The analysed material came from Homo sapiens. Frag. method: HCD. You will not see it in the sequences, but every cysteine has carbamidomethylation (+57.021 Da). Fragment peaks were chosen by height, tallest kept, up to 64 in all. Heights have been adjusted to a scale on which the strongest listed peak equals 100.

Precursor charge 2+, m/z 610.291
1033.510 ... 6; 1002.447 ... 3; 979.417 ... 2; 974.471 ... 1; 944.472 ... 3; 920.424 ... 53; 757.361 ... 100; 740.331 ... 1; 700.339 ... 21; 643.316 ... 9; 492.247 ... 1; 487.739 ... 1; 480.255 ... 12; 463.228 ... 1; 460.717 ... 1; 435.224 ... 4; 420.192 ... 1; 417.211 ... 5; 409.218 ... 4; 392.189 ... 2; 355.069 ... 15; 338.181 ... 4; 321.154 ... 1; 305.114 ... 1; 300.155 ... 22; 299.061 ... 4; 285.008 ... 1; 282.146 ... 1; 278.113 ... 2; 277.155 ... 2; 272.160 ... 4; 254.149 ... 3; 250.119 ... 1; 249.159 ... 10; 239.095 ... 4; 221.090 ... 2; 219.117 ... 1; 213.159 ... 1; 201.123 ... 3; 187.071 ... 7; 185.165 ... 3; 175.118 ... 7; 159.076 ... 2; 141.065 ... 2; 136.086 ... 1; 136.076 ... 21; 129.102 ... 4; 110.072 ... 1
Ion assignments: y1 +R at 175.118 | y2 +Y at 338.181 | y3 +A at 409.218 | y4 +A at 480.255 | y5 +Y at 643.316 | y6 +G at 700.339 | y7 +G at 757.361 | y8 +Y at 920.424 | y8++ at 460.717 | y9 +I at 1033.510 | b2 +AD at 187.071 | b3 +I at 300.155 | y2-NH3 at 321.154 | y3-NH3 at 392.189 | y4-NH3 at 463.228 | b3-H2O at 282.146 | a2 at 159.076 | a3 at 272.160 | internal YG at 221.090 | internal IY-CO at 249.159 | internal IY at 277.155 | internal YGG at 278.113 | Imm-Y at 136.076
Best match: ADIYGGYAAYR (confidence 0.50); alternatively ADLYGGYAAYR (confidence 0.50)
Neutral mass: 1218.567 Da